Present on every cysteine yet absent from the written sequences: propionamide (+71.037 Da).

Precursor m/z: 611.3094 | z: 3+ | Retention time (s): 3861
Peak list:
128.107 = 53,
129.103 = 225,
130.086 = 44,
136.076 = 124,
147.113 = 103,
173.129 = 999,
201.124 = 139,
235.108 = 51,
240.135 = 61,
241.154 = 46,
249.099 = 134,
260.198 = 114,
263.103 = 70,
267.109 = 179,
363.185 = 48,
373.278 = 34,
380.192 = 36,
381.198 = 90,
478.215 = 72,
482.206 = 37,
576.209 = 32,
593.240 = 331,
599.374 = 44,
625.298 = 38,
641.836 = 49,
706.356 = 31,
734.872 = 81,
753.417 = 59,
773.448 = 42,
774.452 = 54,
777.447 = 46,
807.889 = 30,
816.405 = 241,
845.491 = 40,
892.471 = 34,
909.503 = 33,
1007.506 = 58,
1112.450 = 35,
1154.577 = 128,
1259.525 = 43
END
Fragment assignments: 129.103 y1-H2O | 130.086 y1-NH3 | 136.076 imm Y | 147.113 y1 | 173.129 a2 | 201.124 b2 | 235.108 internal FD-CO | 260.198 y2 | 263.103 internal FD | 373.278 y3 | 641.836 y10++ | 706.356 y11++ | 734.872 y12++ | 777.447 y6 | 807.889 y13-NH3++ | 816.405 y13++ | 892.471 y7 | 1007.506 y8 | 1154.577 y9
Interpretation: SIYGEKFDDE(me)NFILK
Certainty: 85%
Modifications: methylation on E10
Theoretical neutral mass: 1830.9040 Da

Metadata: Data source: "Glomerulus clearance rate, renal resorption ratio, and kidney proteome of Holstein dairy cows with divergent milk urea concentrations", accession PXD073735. The material is from Bos taurus. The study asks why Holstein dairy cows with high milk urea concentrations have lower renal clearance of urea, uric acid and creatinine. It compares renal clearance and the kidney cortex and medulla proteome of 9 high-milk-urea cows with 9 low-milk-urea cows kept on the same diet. Experimental condition: strain: German Holstein; material: kidney cortex and medulla; medium: total mixed ration, 15% crude protein. Enzymatic digestion was performed using trypsin. MS used: Q Exactive HF.